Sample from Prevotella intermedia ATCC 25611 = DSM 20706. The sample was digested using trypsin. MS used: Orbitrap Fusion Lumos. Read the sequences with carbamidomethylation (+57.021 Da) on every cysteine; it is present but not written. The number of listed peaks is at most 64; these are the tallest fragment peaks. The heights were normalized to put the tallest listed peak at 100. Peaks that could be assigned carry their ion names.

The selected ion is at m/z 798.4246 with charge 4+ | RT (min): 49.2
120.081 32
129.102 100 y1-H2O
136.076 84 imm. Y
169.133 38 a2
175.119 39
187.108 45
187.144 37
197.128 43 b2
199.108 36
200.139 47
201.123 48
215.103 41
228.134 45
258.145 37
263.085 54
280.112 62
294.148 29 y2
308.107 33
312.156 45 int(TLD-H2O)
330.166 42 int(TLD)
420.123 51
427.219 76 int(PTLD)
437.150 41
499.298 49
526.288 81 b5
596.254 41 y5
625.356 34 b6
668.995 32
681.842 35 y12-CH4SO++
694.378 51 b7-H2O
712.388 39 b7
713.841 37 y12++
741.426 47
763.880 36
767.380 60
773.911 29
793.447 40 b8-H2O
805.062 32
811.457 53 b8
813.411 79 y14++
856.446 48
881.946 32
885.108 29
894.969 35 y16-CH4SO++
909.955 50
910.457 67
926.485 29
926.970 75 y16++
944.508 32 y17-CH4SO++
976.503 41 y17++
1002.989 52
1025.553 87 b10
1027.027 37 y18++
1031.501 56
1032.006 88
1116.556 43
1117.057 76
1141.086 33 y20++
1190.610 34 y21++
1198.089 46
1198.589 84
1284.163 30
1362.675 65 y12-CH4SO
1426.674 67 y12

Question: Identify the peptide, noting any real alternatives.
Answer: VPTLDVSVVDLTVNLAKPAKYEEICAAM(+15.99)K
Confidence: confident
Other possibilities: n/a

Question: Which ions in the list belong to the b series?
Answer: b2, b5, b6, b7, b8 and b10.